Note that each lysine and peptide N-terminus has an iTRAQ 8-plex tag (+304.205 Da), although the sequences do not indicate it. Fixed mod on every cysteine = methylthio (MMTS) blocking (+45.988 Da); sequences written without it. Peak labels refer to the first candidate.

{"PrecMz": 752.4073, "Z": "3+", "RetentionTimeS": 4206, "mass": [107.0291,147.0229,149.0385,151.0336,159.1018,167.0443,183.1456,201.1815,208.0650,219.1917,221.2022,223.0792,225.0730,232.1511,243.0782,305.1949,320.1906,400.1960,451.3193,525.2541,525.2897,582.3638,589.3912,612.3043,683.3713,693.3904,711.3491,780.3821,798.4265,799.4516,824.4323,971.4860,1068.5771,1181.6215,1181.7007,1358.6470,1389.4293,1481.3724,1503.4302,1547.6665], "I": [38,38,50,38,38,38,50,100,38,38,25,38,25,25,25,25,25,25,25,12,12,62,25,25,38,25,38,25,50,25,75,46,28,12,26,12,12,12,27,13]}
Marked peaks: 451.3193 -> y(1) | 525.2541 -> b(2) | 582.3638 -> y(2) | 693.3904 -> y(3)-18 | 711.3491 -> b(4) | 798.4265 -> y(4) | 824.4323 -> b(5) | 971.4860 -> b(6) | 1181.6215 -> b(8)
Matches: {"ACSVIFPLIYSEMK": "99%"}
Monoisotopic mass: 2254.2025 Da
Share of listed intensity explained: 27%
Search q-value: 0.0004
Source protein: Squalene monooxygenase (SQLE, Q14534)
Residues: 557-570
Organism: Homo sapiens
Order not fixed by the main ion series: A1-C2, S3-V4, P7-L8, I9-Y10, S11-E12

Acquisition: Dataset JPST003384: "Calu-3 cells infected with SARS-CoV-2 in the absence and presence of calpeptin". Organism of origin: Homo sapiens. The sample: strain: Calu-3; material: cells. The proteins were cleaved with trypsin. Acquisition was done on TripleTOF 5600.